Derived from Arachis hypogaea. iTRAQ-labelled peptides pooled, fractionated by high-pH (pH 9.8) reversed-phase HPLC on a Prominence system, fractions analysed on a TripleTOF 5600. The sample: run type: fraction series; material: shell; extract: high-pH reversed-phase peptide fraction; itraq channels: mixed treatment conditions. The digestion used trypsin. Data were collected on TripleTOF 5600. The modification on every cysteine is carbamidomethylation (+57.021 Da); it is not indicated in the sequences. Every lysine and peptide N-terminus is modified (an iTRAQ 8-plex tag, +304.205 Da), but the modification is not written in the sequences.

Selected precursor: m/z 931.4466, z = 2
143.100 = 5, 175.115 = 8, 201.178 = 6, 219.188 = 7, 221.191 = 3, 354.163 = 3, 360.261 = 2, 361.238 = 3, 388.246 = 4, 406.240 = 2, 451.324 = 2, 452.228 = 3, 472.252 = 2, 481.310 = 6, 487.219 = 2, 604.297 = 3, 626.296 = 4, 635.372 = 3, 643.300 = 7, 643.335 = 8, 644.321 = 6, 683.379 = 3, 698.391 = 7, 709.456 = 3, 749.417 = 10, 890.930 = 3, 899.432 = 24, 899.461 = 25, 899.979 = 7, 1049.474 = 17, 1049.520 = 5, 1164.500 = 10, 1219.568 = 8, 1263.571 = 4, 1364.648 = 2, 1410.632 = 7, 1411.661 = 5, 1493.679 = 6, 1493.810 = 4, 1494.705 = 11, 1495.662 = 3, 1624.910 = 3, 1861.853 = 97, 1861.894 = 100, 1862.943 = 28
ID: M(ox)FVDYNEPQQDR (90%)
Mods: oxidation on M1 | Formula: C73[13C]7H120N21[15N]O27S | Monoisotopic mass: 1860.8619 Da | Precursor error: +9.0 ppm | Matched intensity: 34% | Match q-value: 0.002 | Neutral mass: 1860.879 Da
Fragment annotation: 626.296 (y5-17); 698.391 (b3); 749.417 (b4-64); 1049.474 (y8); 1164.500 (y9); 1219.568 (b7); 1263.571 (y10); 1410.632 (y11); 1861.894 (p)